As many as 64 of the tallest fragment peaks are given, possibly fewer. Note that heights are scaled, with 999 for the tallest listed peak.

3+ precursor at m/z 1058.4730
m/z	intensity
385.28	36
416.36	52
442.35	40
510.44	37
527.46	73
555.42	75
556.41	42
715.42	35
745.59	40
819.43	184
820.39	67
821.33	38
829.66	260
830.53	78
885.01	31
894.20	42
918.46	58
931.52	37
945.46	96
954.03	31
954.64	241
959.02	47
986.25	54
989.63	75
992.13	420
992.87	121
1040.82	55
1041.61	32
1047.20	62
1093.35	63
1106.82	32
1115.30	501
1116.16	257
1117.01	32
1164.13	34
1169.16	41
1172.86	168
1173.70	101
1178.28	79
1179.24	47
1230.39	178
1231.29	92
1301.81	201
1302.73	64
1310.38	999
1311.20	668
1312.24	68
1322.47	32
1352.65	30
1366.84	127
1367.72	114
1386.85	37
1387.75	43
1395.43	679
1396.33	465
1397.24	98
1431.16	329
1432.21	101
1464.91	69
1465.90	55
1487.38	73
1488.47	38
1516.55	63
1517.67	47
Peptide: AELAGIC[+57.0215]DDPSEEEPAKENEAVSAENGDVK
Certainty: good
Modified residues: carbamidomethylation on C7
Monoisotopic mass: 3172.3990 Da
Error: -0.6 ppm
Matched intensity: 52%
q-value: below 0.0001
Protein match: XK-related protein (CGI_10026220, K1QE53)
Protein positions: 417-446
Observed mass: 3172.397 Da
Stretches of unproven order: A1-E2, L3-A4, P10-E13, P15-A16, K17-E20, S23-D28, V29-K30
Annotated peaks: 819.43 is y8, 918.46 is y9, 989.63 is y10, 745.59 is y14^2, 829.66 is y16^2, 894.20 is y17^2, 1115.30 is y21^2, 1172.86 is y22^2, 1230.39 is y23^2, 1310.38 is y24^2, 1366.84 is y25^2, 1395.43 is y26^2, 1487.38 is y28^2, 992.13 is y28^3, 385.28 is b4, 442.35 is b5, 555.42 is b6, 945.46 is b9, 1387.75 is b13, 1516.55 is b14, 1178.28 is b22^2, 1464.91 is b28^2, 820.39 is y8 M+1, 1517.67 is b14 M+1

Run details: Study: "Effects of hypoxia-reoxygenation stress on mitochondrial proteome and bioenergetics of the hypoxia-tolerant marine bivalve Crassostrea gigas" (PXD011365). The sample was sourced from Magallana gigas. Recorded for this sample: material: gill mitochondria; extract: phosphoprotein-enriched mitochondrial proteins. Digestion: trypsin. Low-resolution MS/MS; allow 0.5 m/z on fragment masses.